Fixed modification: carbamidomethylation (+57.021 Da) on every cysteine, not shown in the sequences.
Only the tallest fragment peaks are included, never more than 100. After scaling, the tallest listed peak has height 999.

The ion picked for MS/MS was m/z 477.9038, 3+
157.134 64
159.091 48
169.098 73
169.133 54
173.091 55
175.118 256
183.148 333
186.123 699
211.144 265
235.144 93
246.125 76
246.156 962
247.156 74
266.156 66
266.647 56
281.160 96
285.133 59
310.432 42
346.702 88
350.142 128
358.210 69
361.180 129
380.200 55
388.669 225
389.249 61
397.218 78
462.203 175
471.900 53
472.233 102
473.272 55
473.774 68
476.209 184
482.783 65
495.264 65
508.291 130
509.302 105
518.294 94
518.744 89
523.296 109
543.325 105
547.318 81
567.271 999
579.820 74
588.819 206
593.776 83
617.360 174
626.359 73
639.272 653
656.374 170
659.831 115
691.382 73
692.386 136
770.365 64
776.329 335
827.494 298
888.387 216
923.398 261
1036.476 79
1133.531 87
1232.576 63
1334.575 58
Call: [Acetyl]-AGKPLFHYDDAR [confident]
Elemental formula: C65H94N18O19
Calculated monoisotopic mass: 1430.6943 Da
Error: -3.3 ppm
Share of listed intensity explained: 67%
Cleavages seen: 10 of 11
Measured neutral mass: 1430.690 Da
Assigned peaks: 175.12 = y1; 183.15 = internal-PL-CO; 186.12 = internal-GK; 211.14 = internal-PL; 246.16 = y2; 281.16 = b3-H2O; 285.13 = internal-FH; 358.21 = internal-PLF; 361.18 = y3; 388.67 = y6++; 397.22 = b7++; 462.20 = y7++; 471.90 = precursor-H2O+++; 472.23 = precursor-NH3+++; 476.21 = y4; 509.30 = b5; 518.74 = y8++; 567.27 = y9++; 593.78 = b10++; 639.27 = y5; 656.37 = b6; 659.83 = y11++; 776.33 = y6; 923.40 = y7; 1036.48 = y8; 1133.53 = y9
Probable second peptide in the scan: KHLEINPDHPIVETLR, 4+, precursor 478.51. Ions: 389.25 = y3; 518.29 = y4; 617.36 = y5; 827.49 = y7

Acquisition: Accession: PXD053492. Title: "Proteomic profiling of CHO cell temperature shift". In terms of species, the sample is from Cricetulus griseus. The sample: strain: CHO-K1 (monoclonal antibody producing); material: cells; medium: SFM-II; treatment: temperature shift to 31 °C. Peptides were generated by digestion with trypsin. The peptide ions were fragmented by HCD; the mass spectrometer was Orbitrap Eclipse.